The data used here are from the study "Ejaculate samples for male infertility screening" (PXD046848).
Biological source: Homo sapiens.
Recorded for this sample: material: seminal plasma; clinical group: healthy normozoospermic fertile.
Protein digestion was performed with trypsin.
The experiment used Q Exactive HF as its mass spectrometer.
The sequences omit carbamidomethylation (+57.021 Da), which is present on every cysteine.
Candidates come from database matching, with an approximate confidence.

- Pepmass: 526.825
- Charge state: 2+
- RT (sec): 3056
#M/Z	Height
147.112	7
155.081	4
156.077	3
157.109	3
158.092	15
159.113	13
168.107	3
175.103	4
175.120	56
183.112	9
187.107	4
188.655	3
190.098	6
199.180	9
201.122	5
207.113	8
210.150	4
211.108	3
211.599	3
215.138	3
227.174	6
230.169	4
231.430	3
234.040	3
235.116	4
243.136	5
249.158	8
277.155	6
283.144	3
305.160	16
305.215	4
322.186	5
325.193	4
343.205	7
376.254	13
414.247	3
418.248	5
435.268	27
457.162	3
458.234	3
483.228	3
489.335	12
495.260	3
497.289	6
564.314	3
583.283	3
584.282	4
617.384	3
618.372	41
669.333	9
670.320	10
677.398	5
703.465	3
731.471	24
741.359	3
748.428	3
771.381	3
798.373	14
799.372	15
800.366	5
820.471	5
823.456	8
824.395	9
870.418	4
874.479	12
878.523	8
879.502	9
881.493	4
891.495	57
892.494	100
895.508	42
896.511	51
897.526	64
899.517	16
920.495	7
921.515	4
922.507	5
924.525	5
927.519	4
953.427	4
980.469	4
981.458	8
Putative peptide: KYRLGLFR
Estimated confidence: 80%
Could also be: anything else - 20%
Neutral mass: 1051.635 Da
What each peak is: 157.11 (y1-18) | 158.09 (y1-17) | 175.12 (y1) | 305.16 (y2-17) | 322.19 (y2) | 418.25 (y3-17) | 435.27 (y3) | 618.37 (b5) | 878.52 (b7) | 924.53 (y7)